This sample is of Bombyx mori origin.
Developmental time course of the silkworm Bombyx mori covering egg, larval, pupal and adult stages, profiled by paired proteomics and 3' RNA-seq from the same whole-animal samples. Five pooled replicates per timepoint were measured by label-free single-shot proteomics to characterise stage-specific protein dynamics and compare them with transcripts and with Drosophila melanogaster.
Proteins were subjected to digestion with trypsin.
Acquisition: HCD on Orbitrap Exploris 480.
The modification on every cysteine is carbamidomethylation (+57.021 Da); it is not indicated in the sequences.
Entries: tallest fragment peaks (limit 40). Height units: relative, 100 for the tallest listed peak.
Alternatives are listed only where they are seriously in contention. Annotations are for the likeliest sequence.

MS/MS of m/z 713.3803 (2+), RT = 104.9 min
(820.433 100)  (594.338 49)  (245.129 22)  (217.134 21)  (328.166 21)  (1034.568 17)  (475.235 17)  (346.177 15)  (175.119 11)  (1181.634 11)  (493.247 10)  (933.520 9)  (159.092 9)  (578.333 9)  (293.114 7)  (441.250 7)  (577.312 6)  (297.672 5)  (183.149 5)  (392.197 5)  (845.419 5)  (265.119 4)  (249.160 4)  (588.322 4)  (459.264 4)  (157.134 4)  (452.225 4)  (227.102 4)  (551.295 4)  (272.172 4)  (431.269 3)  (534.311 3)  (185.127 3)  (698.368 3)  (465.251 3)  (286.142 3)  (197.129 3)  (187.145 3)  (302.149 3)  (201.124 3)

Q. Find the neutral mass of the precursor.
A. 1424.746 Da; that is (m/z − 1.00728) times 2.

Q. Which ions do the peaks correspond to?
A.
- y1 +R, 175.119
- y2 +P, 272.172
- y6, 594.338
- y6²⁺, 297.672
- y8 +PE, 820.433
- y9 +I, 933.520
- y10 +T, 1034.568
- y11 +F, 1181.634
- b2 +FP, 245.129
- b3 +F, 392.197
- b4 +T, 493.247
- y6-NH3, 577.312
- b4-H2O, 475.235
- b5-H2O, 588.322
- a2, 217.134
- a4, 465.251
- int. PE, 227.102
- int. PFT-H2O, 328.166
- int. PFT, 346.177
- int. PFTI, 459.264

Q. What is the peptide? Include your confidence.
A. FPFTIPEPPGAPR (confidence 99%)

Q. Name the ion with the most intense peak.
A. m/z 820.433, ion y8, the last 8 residues (PEPPGAPR), charge 1+.